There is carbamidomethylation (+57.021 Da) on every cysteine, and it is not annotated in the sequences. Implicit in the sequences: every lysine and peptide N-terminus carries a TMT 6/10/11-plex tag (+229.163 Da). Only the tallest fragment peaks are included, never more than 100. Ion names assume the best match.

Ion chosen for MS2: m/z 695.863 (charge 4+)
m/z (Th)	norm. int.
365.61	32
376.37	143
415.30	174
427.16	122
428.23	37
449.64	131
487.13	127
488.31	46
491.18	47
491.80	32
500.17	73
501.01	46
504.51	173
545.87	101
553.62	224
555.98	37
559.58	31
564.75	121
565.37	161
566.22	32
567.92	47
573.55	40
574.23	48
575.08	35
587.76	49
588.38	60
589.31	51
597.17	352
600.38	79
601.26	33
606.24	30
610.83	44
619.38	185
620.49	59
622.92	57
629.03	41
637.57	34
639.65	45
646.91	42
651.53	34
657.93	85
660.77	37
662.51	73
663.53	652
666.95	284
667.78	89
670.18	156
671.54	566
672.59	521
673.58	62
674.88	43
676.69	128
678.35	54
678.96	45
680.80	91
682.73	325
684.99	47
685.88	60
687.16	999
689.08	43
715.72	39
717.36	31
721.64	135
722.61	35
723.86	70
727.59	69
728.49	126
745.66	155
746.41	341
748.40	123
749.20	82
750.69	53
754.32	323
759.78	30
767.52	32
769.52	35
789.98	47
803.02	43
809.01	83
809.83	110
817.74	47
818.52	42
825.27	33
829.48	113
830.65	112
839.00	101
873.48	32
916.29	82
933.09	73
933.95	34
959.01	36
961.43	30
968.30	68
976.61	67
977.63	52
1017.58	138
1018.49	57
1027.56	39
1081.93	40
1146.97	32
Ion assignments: 376.37 y1 +K | 619.38 y3 +DQ | 748.40 y4 +E | 553.62 y5 2+ +K | 597.17 y6 2+ +S | 545.87 y9 3+ +QS[Phospho]F | 600.38 b4 | 728.49 b5 +Q | 829.48 b6 +T | 415.30 b6 2+ | 1017.58 b8 +ST | 721.64 b11 2+ +EQS[Phospho] | 809.01 y9-H2O 2+ | 671.54 p-H3PO4 4+ | 601.26 b4 iso1 | 620.49 y3 iso1 | 1018.49 b8 iso1
Shortlist: {"TGVIQTSTEQS[Phospho]FSKEDQK": 0.60, "TGVIQTSTEQSFS[Phospho]KEDQK": 0.15, "TGVIQTST[Phospho]EQSFSKEDQK": 0.15, "TGVIQTS[Phospho]TEQSFSKEDQK": 0.10}
The peaks do not settle the modification site.
Species: Mus musculus

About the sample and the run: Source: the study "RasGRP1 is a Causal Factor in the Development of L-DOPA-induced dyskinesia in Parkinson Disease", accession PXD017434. Species: Mus musculus. Sample details: material: striatum; treatment: L-DOPA; extract: phosphopeptide enrichment (Fe-NTA). Enzyme: trypsin. Instrument = Orbitrap Fusion; fragmentation = CID. Fragment tolerance: 0.5 m/z.